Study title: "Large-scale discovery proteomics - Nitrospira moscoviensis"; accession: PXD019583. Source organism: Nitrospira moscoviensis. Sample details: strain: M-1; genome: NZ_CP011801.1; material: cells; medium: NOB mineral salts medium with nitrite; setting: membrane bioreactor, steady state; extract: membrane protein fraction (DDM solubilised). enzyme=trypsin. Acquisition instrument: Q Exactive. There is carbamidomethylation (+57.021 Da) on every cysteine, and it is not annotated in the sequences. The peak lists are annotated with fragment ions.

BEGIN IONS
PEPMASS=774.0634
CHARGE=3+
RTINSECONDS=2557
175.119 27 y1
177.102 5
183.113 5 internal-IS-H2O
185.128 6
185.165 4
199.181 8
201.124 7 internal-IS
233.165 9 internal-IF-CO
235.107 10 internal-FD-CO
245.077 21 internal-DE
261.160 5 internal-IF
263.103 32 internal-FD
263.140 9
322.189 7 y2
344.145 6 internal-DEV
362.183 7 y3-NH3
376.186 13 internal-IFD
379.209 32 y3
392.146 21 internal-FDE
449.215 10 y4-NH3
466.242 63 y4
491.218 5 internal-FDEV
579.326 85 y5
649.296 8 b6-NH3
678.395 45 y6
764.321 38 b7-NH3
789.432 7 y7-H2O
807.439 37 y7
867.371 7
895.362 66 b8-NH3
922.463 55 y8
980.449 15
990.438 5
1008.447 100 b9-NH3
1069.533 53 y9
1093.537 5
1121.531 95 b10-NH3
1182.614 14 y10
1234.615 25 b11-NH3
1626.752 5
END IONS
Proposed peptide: QLTADHDMLLIFDEVISGFR (0.99)
Mods: none
Mass error: +4.9 ppm
Intensity explained: 93%
Bond coverage: 10 of 19
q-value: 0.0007
Source protein: Glutamate-1-semialdehyde 2,1-aminomutase (hemL, A0A0K2GJ57)
Residues the ladder does not order: Q1-L10